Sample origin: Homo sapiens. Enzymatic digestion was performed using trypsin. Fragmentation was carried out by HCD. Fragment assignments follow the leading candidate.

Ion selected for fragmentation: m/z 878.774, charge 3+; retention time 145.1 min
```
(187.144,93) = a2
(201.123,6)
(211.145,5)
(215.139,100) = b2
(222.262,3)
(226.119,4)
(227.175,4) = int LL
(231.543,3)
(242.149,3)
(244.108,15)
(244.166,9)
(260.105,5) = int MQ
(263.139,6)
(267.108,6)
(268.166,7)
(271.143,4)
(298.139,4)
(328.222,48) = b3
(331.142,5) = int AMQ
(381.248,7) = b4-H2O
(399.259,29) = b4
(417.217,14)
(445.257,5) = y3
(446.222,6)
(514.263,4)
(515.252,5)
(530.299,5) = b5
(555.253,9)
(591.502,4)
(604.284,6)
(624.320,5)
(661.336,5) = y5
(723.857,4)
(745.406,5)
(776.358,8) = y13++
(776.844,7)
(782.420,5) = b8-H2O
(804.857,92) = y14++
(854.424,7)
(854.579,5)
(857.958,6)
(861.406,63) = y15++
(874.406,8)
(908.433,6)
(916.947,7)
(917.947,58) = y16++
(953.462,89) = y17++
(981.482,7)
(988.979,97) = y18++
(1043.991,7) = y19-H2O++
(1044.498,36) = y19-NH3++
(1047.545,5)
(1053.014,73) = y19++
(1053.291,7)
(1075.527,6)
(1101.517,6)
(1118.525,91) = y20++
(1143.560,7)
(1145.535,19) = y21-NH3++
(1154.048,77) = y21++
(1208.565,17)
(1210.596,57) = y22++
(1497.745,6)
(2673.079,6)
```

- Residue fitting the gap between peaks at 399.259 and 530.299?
  The residue mass of methionine (M) is 131.040, which matches the gap of 131.040.

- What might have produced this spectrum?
  TLLAMQAALLGSSSEEELESENRR (0.99)

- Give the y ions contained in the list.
  y3, y5, y13, y14, y15, y16, y17, y18, y19, y20, y21 and y22.

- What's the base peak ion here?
  The ion observed at m/z 215.139 is b2. It represents the first 2 residues (TL), charge 1+.